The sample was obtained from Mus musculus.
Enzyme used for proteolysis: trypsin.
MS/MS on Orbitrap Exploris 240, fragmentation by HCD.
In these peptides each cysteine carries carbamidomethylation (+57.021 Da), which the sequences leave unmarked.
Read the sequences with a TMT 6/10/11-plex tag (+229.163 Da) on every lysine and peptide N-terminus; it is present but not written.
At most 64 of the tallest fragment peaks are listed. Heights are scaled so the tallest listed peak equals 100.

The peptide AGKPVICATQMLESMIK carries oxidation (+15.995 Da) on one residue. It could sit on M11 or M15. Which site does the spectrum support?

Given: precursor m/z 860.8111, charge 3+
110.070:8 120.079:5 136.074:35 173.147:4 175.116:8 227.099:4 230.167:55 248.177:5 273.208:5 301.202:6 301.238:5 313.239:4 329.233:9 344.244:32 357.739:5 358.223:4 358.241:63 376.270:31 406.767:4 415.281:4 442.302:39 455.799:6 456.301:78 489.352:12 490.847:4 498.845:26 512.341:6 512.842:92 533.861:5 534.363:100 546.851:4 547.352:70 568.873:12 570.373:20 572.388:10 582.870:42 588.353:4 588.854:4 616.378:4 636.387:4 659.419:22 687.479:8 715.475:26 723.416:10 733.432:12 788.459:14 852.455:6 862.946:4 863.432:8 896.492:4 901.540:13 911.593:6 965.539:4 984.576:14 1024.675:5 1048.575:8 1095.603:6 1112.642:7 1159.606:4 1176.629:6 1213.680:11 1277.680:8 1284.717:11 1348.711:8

The residue carrying it is M15: AGKPVICATQMLESM(ox)IK. The modification must be on M15, not on M11, to fit y3 at 636.387, y4 at 723.416 and y5 at 852.455.

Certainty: 0.99
Peaks accounted for: [(230.167, "whole tag"), (273.208, "a1"), (301.202, "b1"), (358.223, "b2"), (358.241, "b3++"), (376.270, "y1"), (406.767, "b4++"), (456.301, "b5++"), (489.352, "y2"), (512.842, "b6++"), (572.388, "y3-CH4SO"), (636.387, "y3"), (659.419, "y4-CH4SO"), (687.479, "a3"), (715.475, "b3"), (723.416, "y4"), (788.459, "y5-CH4SO"), (852.455, "y5"), (901.540, "y6-CH4SO"), (911.593, "b5"), (965.539, "y6"), (1024.675, "b6")]